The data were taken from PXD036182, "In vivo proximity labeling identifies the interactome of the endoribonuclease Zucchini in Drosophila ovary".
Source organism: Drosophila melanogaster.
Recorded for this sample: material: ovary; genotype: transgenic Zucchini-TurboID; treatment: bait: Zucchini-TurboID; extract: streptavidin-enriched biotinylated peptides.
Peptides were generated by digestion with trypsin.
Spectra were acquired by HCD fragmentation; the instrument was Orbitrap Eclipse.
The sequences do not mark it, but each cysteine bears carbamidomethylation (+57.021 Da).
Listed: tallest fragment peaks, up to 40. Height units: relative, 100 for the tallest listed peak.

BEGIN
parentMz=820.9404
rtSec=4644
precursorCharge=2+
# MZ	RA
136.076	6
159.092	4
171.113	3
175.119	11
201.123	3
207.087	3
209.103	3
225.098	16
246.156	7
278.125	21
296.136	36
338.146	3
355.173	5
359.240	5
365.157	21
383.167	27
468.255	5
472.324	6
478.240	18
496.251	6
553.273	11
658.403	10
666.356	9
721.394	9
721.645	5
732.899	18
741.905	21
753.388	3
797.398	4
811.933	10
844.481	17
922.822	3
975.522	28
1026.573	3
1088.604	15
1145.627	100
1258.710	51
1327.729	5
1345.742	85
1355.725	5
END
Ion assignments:
175.119 → y1
246.156 → y2
359.240 → y3
472.324 → y4
658.403 → y5
844.481 → y6
975.522 → y7
1088.604 → y8
1145.627 → y9
1258.710 → y10
1345.742 → y11
741.905 → y12^2+
296.136 → b3
383.167 → b4
496.251 → b5
553.273 → b6
666.356 → b7
797.398 → b8
1327.729 → y11-H2O
732.899 → y12-H2O^2+
278.125 → b3-H2O
365.157 → b4-H2O
478.240 → b5-H2O
355.173 → a4
468.255 → a5
811.933 → p-H2O^2+
171.113 → int IG
201.123 → int SI
207.087 → int HS-H2O
209.103 → int AH
225.098 → int HS
159.092 → imm W
Match: SAHSIGLMWWLLAR
Probability: 99%
Mods: none
Calculated mass: 1639.8657 Da
Intensity explained: 94%
Residues the ladder does not order: S1-A2